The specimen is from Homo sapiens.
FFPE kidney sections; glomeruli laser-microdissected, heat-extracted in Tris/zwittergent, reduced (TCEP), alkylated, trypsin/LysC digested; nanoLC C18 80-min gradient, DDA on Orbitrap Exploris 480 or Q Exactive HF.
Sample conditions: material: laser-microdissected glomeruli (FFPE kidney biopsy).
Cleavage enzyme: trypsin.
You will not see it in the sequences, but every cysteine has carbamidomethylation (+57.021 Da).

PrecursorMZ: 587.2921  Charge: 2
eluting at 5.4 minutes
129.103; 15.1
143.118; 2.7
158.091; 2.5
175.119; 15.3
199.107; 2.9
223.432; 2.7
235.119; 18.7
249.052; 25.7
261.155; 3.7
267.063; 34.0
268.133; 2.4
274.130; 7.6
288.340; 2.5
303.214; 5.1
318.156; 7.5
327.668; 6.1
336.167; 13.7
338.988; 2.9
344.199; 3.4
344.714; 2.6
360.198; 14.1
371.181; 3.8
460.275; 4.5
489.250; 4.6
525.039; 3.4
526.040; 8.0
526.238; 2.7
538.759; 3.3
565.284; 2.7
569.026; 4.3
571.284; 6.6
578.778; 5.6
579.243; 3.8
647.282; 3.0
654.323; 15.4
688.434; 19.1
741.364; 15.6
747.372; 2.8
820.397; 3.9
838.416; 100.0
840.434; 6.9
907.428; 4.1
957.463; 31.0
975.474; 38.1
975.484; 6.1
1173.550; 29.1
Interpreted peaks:
158.091,y1-NH3
175.119,y1
199.107,b2
235.119,int PH
318.156,b3-H2O
327.668,y6++
336.167,b3
371.181,y7++
578.778,precursor-NH3++
654.323,y6
741.364,y7
820.397,y8-H2O
838.416,y8
957.463,y9-H2O
975.474,y9
Peptide candidates:
1. TPHPSPAHSSR [very strong, 99%]
Monoisotopic mass: 1172.5687 Da | Mass error: +0.8 ppm | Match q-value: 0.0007 | From protein: Rho family-interacting cell polarization regulator 1 (RIPOR1, Q6ZS17) | Residues: 728-738 | Species: Homo sapiens | Precursor neutral mass: 1172.570 Da | Stretches of unproven order: T1-P2, P6-S10